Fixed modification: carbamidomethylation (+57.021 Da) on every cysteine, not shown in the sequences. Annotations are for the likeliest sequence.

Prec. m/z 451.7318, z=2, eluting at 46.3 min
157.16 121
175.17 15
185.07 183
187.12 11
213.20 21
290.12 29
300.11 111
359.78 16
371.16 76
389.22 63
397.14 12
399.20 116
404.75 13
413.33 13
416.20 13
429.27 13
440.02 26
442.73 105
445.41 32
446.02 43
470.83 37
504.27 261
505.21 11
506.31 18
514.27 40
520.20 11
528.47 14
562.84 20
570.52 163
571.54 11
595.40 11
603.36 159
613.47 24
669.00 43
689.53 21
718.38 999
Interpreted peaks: a(2) or y(1)-H2O at 157.16; y(1) at 175.17; b(2) at 185.07; y(2) at 290.12; b(3) at 300.11; y(3) at 389.22; b(4) at 399.20; parent-H2O^2 at 442.73; y(4) at 504.27; y(4) isotope at 505.21; b(5) at 514.27; y(5) at 603.36; b(6) at 613.47; y(6) at 718.38
Top hit: ALDVDVDR, 99%
Modifications: none; Monoisotopic mass: 901.4505 Da; Mass error: -1.6 ppm; Explained intensity: 78%; Backbone bonds with an ion: 6 of 7; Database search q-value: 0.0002; From protein: Probable 6-phospho-beta-glucosidase (licH, P46320); Protein positions: 185-192; Taxon: Bacillus subtilis

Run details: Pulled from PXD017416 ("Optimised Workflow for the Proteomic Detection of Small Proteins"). Sample species: Bacillus subtilis subsp. subtilis str. 168. Recorded for this sample: strain: 168 trp+; material: cells; extract: trypsin digest; method: LTQ Orbitrap Elite, CID. Proteolysis was carried out with trypsin. The experiment used CID for fragmentation. Fragment tolerance: 0.5 m/z.